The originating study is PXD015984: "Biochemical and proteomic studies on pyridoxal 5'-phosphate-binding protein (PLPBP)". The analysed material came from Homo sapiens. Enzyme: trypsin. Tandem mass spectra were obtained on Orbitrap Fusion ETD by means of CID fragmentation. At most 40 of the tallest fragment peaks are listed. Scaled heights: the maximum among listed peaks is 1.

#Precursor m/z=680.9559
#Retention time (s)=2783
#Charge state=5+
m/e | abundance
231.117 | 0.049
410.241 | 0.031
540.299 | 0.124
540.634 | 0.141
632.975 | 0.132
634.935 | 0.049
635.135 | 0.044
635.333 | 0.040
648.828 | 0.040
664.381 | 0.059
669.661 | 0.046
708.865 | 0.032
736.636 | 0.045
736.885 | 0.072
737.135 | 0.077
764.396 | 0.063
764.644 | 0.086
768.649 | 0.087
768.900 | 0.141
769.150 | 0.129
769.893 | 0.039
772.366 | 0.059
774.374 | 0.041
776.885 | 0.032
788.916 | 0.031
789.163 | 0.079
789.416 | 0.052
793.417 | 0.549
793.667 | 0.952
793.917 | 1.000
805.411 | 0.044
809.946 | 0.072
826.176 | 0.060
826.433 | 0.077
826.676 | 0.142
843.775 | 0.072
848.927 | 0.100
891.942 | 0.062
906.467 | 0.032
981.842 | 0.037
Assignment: unassigned